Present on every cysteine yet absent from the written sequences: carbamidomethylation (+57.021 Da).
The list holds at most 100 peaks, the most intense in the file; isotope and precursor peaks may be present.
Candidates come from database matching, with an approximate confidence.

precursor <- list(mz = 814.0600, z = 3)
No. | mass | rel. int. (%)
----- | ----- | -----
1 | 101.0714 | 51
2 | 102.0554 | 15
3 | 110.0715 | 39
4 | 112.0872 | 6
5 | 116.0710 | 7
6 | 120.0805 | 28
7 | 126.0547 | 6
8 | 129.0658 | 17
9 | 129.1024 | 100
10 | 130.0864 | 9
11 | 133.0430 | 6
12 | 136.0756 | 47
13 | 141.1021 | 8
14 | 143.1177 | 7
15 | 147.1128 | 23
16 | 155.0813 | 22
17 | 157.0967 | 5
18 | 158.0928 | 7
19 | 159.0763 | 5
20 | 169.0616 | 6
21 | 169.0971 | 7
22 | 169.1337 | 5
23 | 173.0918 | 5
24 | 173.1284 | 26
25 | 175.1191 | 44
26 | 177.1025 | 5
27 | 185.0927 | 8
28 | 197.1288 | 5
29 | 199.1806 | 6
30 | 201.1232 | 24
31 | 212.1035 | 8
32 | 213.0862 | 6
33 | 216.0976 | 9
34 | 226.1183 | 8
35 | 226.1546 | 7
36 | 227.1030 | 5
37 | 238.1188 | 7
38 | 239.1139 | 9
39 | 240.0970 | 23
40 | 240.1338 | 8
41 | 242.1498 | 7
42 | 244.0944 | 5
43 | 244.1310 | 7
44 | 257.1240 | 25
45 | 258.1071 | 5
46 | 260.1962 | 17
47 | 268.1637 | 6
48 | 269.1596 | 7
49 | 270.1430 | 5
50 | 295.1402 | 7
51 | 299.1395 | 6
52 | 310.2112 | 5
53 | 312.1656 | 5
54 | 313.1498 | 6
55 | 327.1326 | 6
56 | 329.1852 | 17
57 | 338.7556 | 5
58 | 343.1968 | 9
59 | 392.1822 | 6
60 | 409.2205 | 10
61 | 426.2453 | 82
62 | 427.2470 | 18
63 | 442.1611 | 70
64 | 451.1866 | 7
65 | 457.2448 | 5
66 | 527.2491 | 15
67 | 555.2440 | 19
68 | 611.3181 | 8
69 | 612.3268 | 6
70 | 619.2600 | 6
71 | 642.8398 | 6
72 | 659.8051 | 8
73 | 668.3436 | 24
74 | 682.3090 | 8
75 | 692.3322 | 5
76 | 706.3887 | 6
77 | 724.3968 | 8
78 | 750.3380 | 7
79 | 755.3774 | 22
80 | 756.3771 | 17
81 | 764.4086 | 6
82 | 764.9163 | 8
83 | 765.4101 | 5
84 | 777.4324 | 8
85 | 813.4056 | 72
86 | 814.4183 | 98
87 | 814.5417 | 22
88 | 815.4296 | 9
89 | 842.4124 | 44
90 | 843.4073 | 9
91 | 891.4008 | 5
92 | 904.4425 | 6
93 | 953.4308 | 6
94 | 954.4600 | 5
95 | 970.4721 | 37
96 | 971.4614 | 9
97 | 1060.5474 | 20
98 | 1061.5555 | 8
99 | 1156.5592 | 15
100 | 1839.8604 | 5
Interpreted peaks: 426.2453 y4, 101.0714 immonium Q, 842.4124 y9, 175.1191 y1, 970.4721 y10, 173.1284 a2, 201.1232 b2, 668.3436 y7, 755.3774 y8, 427.2470 y4 isotope, 329.1852 b3, 756.3771 y8 isotope, 1156.5592 y12, 409.2205 y4-NH3, 611.3181 b6, 724.3968 b7, 295.1402 internal PSQ-H2O, 158.0928 y1-NH3, 268.1637 internal PGL, 133.0430 immonium C(cam), 112.0872 immonium R-NH3, 953.4308 y10-NH3, 706.3887 b7-H2O, 313.1498 internal PSQ, 612.3268 b6 isotope, 312.1656 y3-NH3, 457.2448 b4
First choice: SLQQPGLPSQSCSVQSSGGQPPGR picked at isotope +1
Posterior probability: 0.85
Not ruled out: something else (confidence 0.15)
Modifications: only the fixed ones
Cleavages seen: 12 of 23
Source protein: CREB-regulated transcription coactivator 2 (CRTC2, Q53ET0)
Observed mass: 2439.158 Da (M+1 peak)
Residues whose order the peaks leave open: S1-L2, P5-G6, P8-C12, S13-V14, G18-Q20, P21-G23

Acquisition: Species sampled: Homo sapiens. Experimental condition: material: peripheral blood mononuclear cells; treatment: inflammatory stimulation plus dexamethasone; extract: nuclear proteins; method: Q Exactive LC-MS/MS. Peptides were generated by digestion with trypsin. MS2 fragmentation method: HCD.